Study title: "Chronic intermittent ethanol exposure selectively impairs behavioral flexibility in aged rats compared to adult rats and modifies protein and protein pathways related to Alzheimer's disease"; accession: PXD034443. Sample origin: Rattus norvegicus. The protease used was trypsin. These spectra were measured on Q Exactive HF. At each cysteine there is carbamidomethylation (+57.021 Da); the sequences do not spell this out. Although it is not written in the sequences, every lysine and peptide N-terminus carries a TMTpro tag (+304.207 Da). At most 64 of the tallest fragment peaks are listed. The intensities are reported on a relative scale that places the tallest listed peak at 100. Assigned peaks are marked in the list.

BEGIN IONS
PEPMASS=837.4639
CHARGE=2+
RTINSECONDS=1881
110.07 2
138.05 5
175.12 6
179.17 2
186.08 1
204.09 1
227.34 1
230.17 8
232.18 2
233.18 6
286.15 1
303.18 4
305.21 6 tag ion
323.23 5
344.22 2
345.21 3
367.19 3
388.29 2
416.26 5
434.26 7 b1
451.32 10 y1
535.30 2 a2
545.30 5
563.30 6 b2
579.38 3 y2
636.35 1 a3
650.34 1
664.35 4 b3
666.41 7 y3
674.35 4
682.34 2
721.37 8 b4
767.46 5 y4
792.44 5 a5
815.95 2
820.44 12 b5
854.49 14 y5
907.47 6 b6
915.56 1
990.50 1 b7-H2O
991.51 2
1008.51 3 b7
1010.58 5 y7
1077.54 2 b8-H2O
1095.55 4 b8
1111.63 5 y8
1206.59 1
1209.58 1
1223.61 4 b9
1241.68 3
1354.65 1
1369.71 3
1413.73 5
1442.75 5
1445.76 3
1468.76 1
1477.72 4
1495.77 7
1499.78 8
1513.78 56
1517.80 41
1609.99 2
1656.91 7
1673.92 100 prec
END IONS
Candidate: EETGVSTSQK (high)
Calculated monoisotopic mass: 1672.9129 Da
Mass error: +0.2 ppm
Matched intensity: 49%